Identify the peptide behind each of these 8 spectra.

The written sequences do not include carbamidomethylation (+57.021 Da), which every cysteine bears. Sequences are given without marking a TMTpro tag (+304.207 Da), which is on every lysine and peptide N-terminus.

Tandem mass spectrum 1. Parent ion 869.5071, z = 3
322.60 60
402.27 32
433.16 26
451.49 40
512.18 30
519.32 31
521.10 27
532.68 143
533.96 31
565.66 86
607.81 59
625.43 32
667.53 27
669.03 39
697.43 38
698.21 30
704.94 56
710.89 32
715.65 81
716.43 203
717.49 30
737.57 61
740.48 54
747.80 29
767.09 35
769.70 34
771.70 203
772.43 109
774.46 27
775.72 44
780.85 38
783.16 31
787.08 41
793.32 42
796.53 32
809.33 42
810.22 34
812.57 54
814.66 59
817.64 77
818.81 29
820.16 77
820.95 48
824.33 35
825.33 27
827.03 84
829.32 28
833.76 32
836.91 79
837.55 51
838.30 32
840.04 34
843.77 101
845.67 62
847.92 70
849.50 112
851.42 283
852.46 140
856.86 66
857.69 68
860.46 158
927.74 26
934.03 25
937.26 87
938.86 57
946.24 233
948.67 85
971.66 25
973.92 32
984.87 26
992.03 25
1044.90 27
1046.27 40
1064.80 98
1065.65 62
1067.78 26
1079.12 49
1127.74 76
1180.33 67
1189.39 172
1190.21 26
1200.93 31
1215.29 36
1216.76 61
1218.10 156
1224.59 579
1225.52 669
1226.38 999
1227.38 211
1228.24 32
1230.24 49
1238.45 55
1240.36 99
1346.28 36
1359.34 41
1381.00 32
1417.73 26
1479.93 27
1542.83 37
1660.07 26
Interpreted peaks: 946.24 b12^2+ | 716.43 y4 | 771.70 y12^2+ | 532.68 b4^2+ | 1064.80 b4 | 937.26 b12-H2O^2+ | 827.03 y13-H2O^2+ | 1127.74 y8 | 1065.65 b4 13C | 737.57 b1 | 740.48 b8^2+ | 837.55 a2 | 1542.83 y12 | 717.49 y4 13C | 1479.93 b8
Rank 1: KQAQPSCAPASRPPAK
Assignment confidence: good
Mods: only the fixed ones
Molecular formula: C95[13C]21H195N27[15N]6O31S
Share of listed intensity explained: 18%
Backbone bonds with an ion: 4 of 15
Species: Homo sapiens

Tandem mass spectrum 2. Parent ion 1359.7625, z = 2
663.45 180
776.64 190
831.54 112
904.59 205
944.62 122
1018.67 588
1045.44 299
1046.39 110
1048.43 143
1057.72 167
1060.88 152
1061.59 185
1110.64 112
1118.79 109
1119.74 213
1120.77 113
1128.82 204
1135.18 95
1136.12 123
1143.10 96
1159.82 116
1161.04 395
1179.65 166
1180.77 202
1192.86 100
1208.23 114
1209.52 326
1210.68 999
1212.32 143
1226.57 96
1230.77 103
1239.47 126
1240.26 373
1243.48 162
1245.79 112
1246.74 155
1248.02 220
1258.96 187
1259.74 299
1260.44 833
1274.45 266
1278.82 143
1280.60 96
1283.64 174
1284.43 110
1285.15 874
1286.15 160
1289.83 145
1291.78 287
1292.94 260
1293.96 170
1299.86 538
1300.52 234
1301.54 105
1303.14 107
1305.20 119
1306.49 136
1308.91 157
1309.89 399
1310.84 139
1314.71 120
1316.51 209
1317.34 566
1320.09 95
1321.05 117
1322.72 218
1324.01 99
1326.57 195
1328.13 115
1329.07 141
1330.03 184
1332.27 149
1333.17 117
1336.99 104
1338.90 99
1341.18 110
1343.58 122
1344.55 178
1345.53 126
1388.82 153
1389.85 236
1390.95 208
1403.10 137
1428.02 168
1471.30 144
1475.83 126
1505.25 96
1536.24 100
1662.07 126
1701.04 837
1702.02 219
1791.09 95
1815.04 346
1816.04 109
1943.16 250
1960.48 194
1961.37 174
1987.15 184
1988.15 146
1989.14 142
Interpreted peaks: 1701.04 y15 | 1018.67 b6 | 1815.04 y16 | 1291.78 y11 | 1292.94 y11 13C | 1943.16 y17 | 1702.02 y15 13C | 904.59 b5 | 1128.82 y10 | 776.64 b4 | 663.45 b3 | 1428.02 b10 | 1057.72 y9 | 1475.83 y13 | 1662.07 b12 | 944.62 y8 | 831.54 y7 | 1816.04 y16 13C | 1338.90 b9-H2O
Rank 1: NMLLQNPQLAYALLQAQVVMR
Assignment confidence: firm
Mods: only the fixed ones
Molecular formula: C115[13C]7H205N31[15N]2O32S2
Share of listed intensity explained: 22%
Backbone bonds with an ion: 10 of 20

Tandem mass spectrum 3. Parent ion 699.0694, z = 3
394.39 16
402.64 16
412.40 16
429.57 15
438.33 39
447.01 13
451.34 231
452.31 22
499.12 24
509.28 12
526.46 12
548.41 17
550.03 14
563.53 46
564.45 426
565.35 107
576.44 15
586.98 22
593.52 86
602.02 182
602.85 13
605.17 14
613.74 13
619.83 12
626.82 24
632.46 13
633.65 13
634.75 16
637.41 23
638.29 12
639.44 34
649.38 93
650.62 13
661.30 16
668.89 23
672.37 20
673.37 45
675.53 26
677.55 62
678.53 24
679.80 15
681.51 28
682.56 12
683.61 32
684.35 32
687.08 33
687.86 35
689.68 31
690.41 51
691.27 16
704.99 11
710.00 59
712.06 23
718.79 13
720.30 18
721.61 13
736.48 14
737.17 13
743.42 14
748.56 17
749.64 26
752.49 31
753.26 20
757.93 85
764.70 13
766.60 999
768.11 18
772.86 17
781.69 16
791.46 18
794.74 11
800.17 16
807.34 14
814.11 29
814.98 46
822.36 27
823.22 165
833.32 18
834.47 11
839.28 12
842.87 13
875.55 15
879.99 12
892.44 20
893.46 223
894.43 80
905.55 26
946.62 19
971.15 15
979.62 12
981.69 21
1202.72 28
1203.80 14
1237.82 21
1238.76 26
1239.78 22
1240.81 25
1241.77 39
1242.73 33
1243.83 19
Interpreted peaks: 766.60 b12^2+ | 564.45 y2 | 451.34 y1 | 893.46 b6 | 602.02 y8^2+ | 823.22 b13^2+ | 894.43 b6 13C | 677.55 y3 | 710.00 b11^2+ | 687.86 y10^2+ | 1202.72 y8 | 905.55 y5 | 678.53 y3 13C | 637.41 y9^2+ | 452.31 y1 13C | 1203.80 y8 13C
Rank 1: SSNQTAPSLNNIIK
Assignment confidence: firm
Mods: only the fixed ones
Molecular formula: C78[13C]14H157N21[15N]4O29
Share of listed intensity explained: 57%
Backbone bonds with an ion: 7 of 13
Species: Homo sapiens

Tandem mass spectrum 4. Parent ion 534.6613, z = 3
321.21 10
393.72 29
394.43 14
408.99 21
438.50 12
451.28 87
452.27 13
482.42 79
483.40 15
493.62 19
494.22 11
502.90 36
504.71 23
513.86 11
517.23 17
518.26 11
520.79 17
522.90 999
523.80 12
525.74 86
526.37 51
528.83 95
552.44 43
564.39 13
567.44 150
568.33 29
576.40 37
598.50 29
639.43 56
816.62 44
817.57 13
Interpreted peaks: 567.44 b8-H2O^2+ | 528.83 parent-H2O^3+ | 451.28 y1 | 525.74 b7^2+ | 482.42 b6^2+ | 639.43 y3 | 816.62 b5 | 552.44 y2 | 576.40 b8^2+ | 393.72 y4^2+ | 408.99 b5^2+ | 452.27 y1 13C | 817.57 b5 13C
Rank 1: LDLGLFSTK
Assignment confidence: good
Mods: only the fixed ones
Molecular formula: C62[13C]14H126N12[15N]4O20
Share of listed intensity explained: 36%
Backbone bonds with an ion: 4 of 8

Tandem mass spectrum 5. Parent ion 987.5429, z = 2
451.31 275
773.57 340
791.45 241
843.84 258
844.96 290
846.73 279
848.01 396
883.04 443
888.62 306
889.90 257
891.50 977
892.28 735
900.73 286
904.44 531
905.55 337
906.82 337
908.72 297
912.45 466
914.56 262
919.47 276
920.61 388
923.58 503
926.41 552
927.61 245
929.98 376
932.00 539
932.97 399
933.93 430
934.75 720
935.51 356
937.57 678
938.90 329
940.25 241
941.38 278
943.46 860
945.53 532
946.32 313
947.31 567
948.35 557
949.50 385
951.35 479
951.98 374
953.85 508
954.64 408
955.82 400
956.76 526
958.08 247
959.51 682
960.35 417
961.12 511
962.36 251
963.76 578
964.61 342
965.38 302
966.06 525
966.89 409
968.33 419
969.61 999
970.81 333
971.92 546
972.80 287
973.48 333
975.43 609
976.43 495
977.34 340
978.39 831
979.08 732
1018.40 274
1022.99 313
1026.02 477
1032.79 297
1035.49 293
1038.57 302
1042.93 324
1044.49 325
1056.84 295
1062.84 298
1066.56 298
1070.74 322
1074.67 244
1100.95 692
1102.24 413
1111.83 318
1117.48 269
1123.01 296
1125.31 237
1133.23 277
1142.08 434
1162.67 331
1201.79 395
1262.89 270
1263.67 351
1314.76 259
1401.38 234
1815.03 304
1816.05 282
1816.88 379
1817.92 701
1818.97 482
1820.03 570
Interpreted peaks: 978.39 parent-H2O^2+ | 904.44 b5 | 912.45 y5 | 1201.79 y8 | 773.57 b4 | 905.55 b5 13C | 1070.74 y7 | 1062.84 b7 | 451.31 y1 | 1314.76 y9
Rank 1: QQVLMSAGCIMK
Assignment confidence: good
Mods: only the fixed ones
Molecular formula: C72[13C]14H150N18[15N]4O23S3
Share of listed intensity explained: 10%
Backbone bonds with an ion: 5 of 11
Species: Homo sapiens

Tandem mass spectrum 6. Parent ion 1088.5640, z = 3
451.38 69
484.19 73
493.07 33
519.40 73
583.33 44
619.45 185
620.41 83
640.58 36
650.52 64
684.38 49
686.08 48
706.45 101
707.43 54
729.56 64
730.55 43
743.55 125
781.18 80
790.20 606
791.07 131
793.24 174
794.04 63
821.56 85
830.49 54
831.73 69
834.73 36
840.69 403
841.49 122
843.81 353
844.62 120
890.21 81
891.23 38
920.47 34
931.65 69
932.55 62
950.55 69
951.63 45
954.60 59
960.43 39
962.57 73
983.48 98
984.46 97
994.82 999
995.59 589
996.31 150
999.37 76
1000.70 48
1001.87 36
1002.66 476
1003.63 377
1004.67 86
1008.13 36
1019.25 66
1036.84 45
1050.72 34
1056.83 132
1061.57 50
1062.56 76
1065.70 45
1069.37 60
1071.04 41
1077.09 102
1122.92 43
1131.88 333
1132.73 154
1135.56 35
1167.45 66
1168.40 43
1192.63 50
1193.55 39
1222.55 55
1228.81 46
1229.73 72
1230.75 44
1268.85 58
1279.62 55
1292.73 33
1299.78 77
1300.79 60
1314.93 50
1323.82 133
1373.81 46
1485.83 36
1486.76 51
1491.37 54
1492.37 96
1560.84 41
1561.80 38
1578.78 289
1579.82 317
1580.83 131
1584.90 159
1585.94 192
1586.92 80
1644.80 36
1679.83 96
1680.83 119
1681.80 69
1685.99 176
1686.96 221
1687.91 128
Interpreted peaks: 790.20 y13^2+ | 1002.66 b7 | 840.69 y14^2+ | 1003.63 b7 13C | 843.81 b14^2+ | 1131.88 y20^2+ | 1579.82 y13 13C | 1578.78 y13 | 1686.96 b14 13C | 1585.94 b13 13C | 619.45 y3 | 1685.99 b14 | 793.24 b13^2+ | 1584.90 b13 | 743.55 b12^2+ | 1680.83 y14 13C | 706.45 y4 | 1679.83 y14 | 821.56 y5 | 620.41 y3 13C | 890.21 y15^2+ | 1299.78 b10 | 519.40 b2 | 451.38 y1 | 950.55 y6 | 931.65 b6 | 729.56 b4 | 1300.79 b10 13C | 954.60 y16^2+ | 707.43 y4 13C | 830.49 b5 | 1192.63 y9 | 1061.57 y7-NH3 | 1228.81 b9 | 951.63 y6 13C | 1193.55 y9 13C | 1485.83 b12 | 1135.56 y8
Rank 1: TLPLTTAPEAGEVTPSDSGGQEDSPAK
Assignment confidence: firm
Mods: only the fixed ones
Molecular formula: C127[13C]14H229N31[15N]4O52
Share of listed intensity explained: 51%
Backbone bonds with an ion: 18 of 26
Species: Homo sapiens

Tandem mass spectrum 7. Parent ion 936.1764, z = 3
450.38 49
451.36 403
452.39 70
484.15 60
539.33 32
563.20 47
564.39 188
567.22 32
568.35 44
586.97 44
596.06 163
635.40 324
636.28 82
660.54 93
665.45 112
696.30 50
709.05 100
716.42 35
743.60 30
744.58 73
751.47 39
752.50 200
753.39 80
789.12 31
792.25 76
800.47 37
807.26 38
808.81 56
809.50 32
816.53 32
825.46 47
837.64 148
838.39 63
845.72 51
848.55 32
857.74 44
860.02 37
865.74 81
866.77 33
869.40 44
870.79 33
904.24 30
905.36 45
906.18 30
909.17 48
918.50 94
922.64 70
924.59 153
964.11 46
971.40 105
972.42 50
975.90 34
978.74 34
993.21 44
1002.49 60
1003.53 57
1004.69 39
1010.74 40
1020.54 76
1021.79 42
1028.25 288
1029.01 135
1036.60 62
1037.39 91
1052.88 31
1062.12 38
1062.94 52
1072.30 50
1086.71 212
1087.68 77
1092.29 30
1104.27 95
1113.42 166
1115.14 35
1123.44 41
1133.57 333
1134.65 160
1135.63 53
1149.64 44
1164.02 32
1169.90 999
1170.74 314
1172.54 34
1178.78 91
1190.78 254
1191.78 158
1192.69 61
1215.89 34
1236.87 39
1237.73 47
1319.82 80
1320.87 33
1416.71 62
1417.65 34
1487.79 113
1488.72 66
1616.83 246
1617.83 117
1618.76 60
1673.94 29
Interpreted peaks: 1169.90 b20-H2O^2+ | 451.36 y1 | 1133.57 b8 | 635.40 a3 | 1028.25 b17^2+ | 1190.78 y8 | 1616.83 b13 | 752.50 y4 | 564.39 y2 | 596.06 y8^2+ | 1134.65 b8 13C | 1191.78 y8 13C | 837.64 y13^2+ | 1617.83 b13 13C | 1487.79 b12 | 665.45 y3 | 971.40 b16^2+ | 709.05 b11^2+ | 660.54 y9^2+ | 1178.78 b20^2+ or y20-H2O^2+ | 865.74 y5 | 1319.82 y9 | 753.39 y4 13C | 1020.54 b7 | 452.39 y1 13C | 1488.72 b12 13C | 1416.71 b11 | 1002.49 b7-H2O | 1417.65 b11 13C | 978.74 y6 | 866.77 y5 13C | 1320.87 y9 13C | 789.12 y12^2+ | 1673.94 y13
Rank 1: QTEEGGNLPDAAEPDIISTIK
Assignment confidence: firm
Mods: only the fixed ones
Molecular formula: C109[13C]14H202N26[15N]4O43
Share of listed intensity explained: 58%
Backbone bonds with an ion: 12 of 20
Species: Homo sapiens

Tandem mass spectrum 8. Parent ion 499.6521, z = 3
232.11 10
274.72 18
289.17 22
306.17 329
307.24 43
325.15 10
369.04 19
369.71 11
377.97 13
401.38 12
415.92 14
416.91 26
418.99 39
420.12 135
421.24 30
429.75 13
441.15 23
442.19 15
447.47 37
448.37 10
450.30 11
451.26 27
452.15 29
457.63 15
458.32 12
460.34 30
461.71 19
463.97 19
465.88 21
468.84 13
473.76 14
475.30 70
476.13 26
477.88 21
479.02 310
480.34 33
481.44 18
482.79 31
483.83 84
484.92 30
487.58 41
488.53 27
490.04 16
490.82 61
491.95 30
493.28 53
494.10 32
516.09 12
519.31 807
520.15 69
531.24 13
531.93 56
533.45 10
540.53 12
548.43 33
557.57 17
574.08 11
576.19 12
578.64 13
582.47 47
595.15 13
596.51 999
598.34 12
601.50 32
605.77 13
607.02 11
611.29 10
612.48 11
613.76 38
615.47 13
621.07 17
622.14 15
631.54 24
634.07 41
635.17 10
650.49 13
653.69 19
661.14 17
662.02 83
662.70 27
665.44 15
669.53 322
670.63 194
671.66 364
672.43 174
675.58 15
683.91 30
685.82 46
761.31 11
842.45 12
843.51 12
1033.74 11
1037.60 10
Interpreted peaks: 596.51 b5^2+ | 306.17 y2 | 662.02 b6^2+ | 531.93 b4^2+ | 418.99 b2^2+ | 548.43 y4 | 289.17 y2-NH3
Rank 1: KVLLEMR
Assignment confidence: good
Mods: only the fixed ones
Molecular formula: C55[13C]14H123N13[15N]4O16S
Share of listed intensity explained: 28%
Backbone bonds with an ion: 5 of 6
Species: Homo sapiens

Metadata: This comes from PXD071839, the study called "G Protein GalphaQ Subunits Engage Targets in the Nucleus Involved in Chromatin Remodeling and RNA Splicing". The material is from Homo sapiens. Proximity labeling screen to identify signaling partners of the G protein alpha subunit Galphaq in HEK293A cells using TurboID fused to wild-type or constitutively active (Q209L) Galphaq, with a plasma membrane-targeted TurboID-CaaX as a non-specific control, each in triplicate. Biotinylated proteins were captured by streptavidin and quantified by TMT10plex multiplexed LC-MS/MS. The sample: strain: HEK293A; material: cells; extract: streptavidin pulldown of biotinylated proteins; multiplexed conditions: Galphaq(Q209L)-TurboID, Galphaq(wild type)-TurboID, TurboID-CaaX control. Peptides were generated by digestion with trypsin. Instrument: Orbitrap Fusion, CID. Fragment masses are of low resolution, good to about 0.5 m/z.